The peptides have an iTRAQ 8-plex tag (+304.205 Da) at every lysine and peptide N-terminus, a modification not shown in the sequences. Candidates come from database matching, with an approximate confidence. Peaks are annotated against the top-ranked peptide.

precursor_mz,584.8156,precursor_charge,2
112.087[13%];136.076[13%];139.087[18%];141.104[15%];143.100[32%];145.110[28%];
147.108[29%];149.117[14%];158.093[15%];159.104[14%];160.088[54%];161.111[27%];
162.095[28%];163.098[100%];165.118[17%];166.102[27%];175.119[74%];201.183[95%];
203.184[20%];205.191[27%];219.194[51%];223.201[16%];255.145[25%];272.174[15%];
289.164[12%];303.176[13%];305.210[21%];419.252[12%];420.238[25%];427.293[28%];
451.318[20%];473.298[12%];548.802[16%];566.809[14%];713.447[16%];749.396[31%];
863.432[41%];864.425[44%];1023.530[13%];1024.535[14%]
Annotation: y1 +R (175.12) | y2 +P (272.17) | y6 (749.40) | b1 +D (420.24) | y1-17 (158.09) | y2-17 (255.15) | imm. R-17 (112.09) | imm. Y (136.08) | cleaved tag (305.21)
Candidate: DSIYNPR
Confidence: fairly confident, 90%
Elemental formula: C44[13C]7H81N14[15N]O16
Theoretical neutral mass: 1167.6191 Da
Error: -2.1 ppm
Matched intensity: 21%
Backbone bonds with an ion: 3 of 6
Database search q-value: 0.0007
Protein: Sodium/potassium-transporting ATPase subunit beta (A0A3Q1F2J2)
Location: 19-25
Precursor neutral mass: 1167.617 Da

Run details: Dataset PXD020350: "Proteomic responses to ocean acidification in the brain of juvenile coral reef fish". The sample derives from Acanthochromis polyacanthus. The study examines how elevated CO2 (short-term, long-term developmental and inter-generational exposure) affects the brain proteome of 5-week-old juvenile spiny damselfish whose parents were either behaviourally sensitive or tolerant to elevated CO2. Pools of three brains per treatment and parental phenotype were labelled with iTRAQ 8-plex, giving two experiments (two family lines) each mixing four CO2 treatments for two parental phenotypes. Experimental condition: material: whole brain; time: juvenile, 5 weeks old; extract: protein, tryptic peptides, SCX fractionated; mixed channels: control and elevated CO2 (short-term, long-term, inter-generational) for sensitive and tolerant parental phenotypes. Proteins were digested with trypsin. Instrument = Q Exactive HF.